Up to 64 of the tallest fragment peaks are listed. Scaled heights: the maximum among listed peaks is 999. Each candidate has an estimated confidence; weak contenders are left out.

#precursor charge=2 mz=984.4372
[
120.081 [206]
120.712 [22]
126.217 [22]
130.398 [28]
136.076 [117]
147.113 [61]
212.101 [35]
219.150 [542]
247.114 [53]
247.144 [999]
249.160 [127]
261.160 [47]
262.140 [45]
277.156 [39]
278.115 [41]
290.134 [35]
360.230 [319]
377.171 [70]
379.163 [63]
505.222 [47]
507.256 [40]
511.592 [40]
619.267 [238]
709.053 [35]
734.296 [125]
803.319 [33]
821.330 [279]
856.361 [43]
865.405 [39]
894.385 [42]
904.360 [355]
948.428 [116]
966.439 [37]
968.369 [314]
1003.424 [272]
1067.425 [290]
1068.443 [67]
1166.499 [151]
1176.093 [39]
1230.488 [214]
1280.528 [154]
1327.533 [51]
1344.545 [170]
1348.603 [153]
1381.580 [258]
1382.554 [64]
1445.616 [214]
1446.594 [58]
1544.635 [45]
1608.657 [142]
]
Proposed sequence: VFLYTNYVM(ox)SDNQDDK, 0.99
Modified residues: oxidation on M9
Molecular formula: C86H126N20O31S
Share of listed intensity explained: 79%
Bonds covered: 13 of 15
Observed mass: 1966.860 Da
Fragment assignments: {"120.081": "immonium F", "136.076": "immonium Y", "147.113": "y1", "219.150": "a2", "247.144": "b2", "249.160": "LY-28 internal", "261.160": "FL internal", "262.140": "y2", "277.156": "LY internal", "278.115": "NY internal", "360.230": "b3", "377.171": "y3", "379.163": "YTN internal", "505.222": "y4", "619.267": "y5", "734.296": "y6", "803.319": "y7-18", "821.330": "y7", "904.360": "y8-64", "968.369": "y8", "1067.425": "y9", "1166.499": "y10-64", "1230.488": "y10", "1327.533": "y11-17", "1344.545": "y11", "1381.580": "y12-64", "1445.616": "b12-18", "1608.657": "y13"}

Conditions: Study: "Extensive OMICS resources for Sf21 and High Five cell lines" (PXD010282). Organisms in this study: Spodoptera frugiperda and Trichoplusia ni. The sample: strain: High Five; material: cells; extract: tryptic peptides, high pH reversed-phase prefractionated; method: MaxQuant Andromeda peak list, HCD FTMS. The sample was digested using trypsin. Processing: isotope clusters collapsed and converted to charge 1; other peaks left as measured.